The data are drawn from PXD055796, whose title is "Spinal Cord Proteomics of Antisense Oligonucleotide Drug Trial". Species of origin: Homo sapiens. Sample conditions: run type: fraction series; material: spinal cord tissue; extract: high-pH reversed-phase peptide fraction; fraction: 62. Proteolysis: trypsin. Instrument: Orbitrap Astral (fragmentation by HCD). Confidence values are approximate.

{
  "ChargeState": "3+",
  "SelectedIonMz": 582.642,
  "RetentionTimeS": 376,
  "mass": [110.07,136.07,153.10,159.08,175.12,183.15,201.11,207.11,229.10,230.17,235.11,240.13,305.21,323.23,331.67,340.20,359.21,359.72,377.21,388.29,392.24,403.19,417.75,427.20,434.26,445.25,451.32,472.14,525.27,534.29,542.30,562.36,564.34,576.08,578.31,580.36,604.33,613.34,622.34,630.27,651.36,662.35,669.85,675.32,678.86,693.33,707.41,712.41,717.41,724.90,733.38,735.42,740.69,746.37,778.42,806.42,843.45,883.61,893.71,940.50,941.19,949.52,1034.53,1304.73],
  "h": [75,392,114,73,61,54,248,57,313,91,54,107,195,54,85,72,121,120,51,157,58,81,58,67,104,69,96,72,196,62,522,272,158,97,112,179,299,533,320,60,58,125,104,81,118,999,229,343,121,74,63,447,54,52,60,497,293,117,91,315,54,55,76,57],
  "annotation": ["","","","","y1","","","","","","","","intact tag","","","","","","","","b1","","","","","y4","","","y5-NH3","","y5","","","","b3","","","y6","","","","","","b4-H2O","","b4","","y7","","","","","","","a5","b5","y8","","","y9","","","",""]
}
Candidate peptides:
#1 [+304.2071]-SGEDLPMVAPGNVR: 0.99
Modified residues: a TMTpro tag on the N-terminus; Share of listed intensity explained: 42%; Backbone bonds with an ion: 10 of 13; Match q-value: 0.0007; Specificity: one end was not made by the enzyme